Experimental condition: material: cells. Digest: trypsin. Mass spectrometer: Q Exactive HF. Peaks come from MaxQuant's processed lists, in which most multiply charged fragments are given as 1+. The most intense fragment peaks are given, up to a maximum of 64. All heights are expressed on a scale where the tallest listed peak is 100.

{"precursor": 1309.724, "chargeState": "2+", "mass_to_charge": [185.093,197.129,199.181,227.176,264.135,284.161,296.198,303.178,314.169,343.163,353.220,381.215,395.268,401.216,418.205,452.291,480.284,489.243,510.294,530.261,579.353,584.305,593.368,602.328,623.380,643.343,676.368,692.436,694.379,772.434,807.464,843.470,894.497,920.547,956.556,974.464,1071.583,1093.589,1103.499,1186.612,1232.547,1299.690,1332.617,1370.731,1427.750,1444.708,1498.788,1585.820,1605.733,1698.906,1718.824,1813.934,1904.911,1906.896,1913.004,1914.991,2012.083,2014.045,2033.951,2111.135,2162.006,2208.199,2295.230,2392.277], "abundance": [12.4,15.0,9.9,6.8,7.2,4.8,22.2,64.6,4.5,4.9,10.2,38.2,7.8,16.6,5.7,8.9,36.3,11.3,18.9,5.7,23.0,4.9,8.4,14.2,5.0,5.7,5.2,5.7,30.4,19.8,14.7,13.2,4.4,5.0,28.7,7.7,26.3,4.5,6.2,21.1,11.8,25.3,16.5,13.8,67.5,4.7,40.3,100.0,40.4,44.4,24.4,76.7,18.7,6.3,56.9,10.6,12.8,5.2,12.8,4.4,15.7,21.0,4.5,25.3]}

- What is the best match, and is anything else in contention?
  LIPSPVVVDISAGALDDLAGLLADQR (near certain, 99%)

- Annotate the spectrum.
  [(185.093, "int(PS)"), (197.129, "int(PV)"), (199.181, "a2"), (227.176, "b2"), (284.161, "int(SPV)"), (296.198, "int(PVV)"), (303.178, "y2"), (314.169, "int(VVD)"), (381.215, "int(PSPV)"), (395.268, "int(PVVV)"), (418.205, "y3"), (480.284, "int(PSPVV)"), (489.243, "y4"), (510.294, "int(PVVVD)"), (579.353, "int(PSPVVV)"), (602.328, "y5"), (623.380, "int(PVVVDI)"), (772.434, "y7"), (843.470, "y8"), (920.547, "b9"), (956.556, "y9"), (1071.583, "y10"), (1186.612, "y11"), (1299.690, "y12"), (1370.731, "y13"), (1427.750, "y14"), (1498.788, "y15"), (1585.820, "y16"), (1698.906, "y17"), (1813.934, "y18"), (1913.004, "y19"), (2012.083, "y20"), (2111.135, "y21"), (2208.199, "y22"), (2295.230, "y23"), (2392.277, "y24")]

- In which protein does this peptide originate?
  Glycerol-1-phosphate dehydrogenase (NAD(P)+) (egsA, A0ABY3YUK8), residues 7 to 32.

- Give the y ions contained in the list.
  y2, y3, y4, y5, y7, y8, y9, y10, y11, y12, y13, y14, y15, y16, y17, y18, y19, y20, y21, y22, y23 and y24.

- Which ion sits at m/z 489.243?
  The peak at m/z 489.243 comes from y4, that is, the last 4 residues (ADQR), charge 1+.